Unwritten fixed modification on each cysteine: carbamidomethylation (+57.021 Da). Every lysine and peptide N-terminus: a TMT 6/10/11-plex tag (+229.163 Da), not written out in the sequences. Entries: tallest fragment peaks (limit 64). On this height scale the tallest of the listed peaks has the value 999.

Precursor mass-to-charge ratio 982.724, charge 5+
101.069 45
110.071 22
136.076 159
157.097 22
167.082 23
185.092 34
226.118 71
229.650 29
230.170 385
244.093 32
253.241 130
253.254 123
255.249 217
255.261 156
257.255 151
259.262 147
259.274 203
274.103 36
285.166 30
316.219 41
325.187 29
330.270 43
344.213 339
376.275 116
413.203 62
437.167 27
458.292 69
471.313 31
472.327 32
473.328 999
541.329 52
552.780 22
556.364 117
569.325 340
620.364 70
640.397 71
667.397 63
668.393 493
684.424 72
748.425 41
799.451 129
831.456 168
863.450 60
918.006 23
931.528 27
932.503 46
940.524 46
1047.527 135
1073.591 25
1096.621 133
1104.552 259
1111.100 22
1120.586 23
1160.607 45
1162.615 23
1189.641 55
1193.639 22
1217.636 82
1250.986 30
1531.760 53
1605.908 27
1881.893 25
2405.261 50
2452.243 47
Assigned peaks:
* 376.275 = y1 +K
* 473.328 = y2 +P
* 620.364 = y3 +M[Oxidation]
* 748.425 = y4 +Q
* 863.450 = y5 +D
* 1160.607 = y8 +PSL
* 344.213 = b1 +N
* 569.325 = b3 +PQ
* 668.393 = b4 +V
* 831.456 = b5 +Y
* 932.503 = b6 +T
* 1047.527 = b7 +N[Deamidated]
* 1104.552 = b8 +G
* 1217.636 = b9 +L
* 1531.760 = b12 +QAD
* 1120.586 = b16²⁺
* 2452.243 = b18 +PD
* 556.364 = y3-CH4SO
* 684.424 = y4-CH4SO
* 799.451 = y5-CH4SO
* 1096.621 = y8-CH4SO
* 316.219 = a1
* 541.329 = a3
* 640.397 = a4
* 1189.641 = a9
* 157.097 = internal-PS-CO
* 167.082 = internal-PS-H2O
* 185.092 = internal-PS
* 226.118 = internal-PQ
* 244.093 = internal-DQ
* 274.103 = internal-TN[Deamidated]G
* 325.187 = internal-PQV
* 413.203 = internal-PSLD
* 437.167 = internal-YTN[Deamidated]G
* 940.524 = internal-PDQLEK
* 101.069 = imm. Q
* 110.071 = imm. H
* 136.076 = imm. Y
* 230.170 = cleaved tag
Candidate peptides:
1. NPQVYTN[Deamidated]GLQADVHDKPDQLEKPLTMQPSLDQM[Oxidation]PK [confident]
PTMs: deamidation on N7 and oxidation on M33
Organism: Mytilus galloprovincialis
Precursor neutral mass: 4908.584 Da

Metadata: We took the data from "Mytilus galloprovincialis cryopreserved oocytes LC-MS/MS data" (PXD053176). The sample analysed here came from Mytilus galloprovincialis. Experimental condition: material: oocytes; multiplexed conditions: seawater control, DMSO 1.5 M, ethylene glycol 1.5 M, each cryoprotectant with flash freezing or monitored slow freezing; fraction: 5. Proteolysis: trypsin. Mass spectrometer: LTQ Orbitrap Elite.